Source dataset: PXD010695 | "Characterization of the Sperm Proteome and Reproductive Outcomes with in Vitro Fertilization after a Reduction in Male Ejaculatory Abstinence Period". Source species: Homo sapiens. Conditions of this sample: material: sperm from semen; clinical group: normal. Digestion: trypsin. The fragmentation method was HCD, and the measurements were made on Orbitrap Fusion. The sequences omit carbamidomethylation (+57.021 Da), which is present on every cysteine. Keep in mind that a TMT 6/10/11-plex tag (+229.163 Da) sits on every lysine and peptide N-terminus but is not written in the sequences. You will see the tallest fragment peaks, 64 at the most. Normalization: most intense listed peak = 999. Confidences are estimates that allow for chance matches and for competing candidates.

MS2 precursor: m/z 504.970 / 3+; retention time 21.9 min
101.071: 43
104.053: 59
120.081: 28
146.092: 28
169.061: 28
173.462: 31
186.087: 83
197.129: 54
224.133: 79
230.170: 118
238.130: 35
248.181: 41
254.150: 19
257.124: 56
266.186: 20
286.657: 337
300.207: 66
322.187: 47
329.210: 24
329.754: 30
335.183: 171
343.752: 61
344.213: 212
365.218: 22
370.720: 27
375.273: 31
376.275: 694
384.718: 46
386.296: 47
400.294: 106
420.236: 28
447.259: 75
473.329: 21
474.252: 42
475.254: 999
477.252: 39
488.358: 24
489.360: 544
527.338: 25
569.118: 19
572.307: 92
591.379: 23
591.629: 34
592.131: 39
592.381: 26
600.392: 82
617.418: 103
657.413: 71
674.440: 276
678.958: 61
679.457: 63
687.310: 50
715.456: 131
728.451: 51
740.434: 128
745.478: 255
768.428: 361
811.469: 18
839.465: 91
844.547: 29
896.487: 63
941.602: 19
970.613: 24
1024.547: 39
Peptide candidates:
1) NMPPVAGQLK (secure, 99%)
Mods: only the fixed ones; Calculated mass: 1511.8900 Da; Cleavages seen: 9 of 9; Protein: Dynein axonemal heavy chain 17 (DNAH17, Q9UFH2); Taxon: Homo sapiens; Residues whose order the peaks leave open: none
Peak identities:
* 101.071 = Q immonium
* 104.053 = M immonium
* 186.087 = internal GQ
* 197.129 = internal PV
* 230.170 = intact tag
* 257.124 = internal AGQ
* 329.210 = y4-17^2
* 344.213 = b1
* 365.218 = internal PPVA
* 376.275 = y1
* 447.259 = a2
* 475.254 = b2
* 489.360 = y2
* 572.307 = b3
* 600.392 = y3-17
* 617.418 = y3
* 657.413 = y4-17
* 674.440 = y4
* 728.451 = y5-17
* 740.434 = a5
* 745.478 = y5
* 768.428 = b5
* 811.469 = a6
* 839.465 = b6
* 844.547 = y6
* 896.487 = b7
* 941.602 = y7
* 1024.547 = b8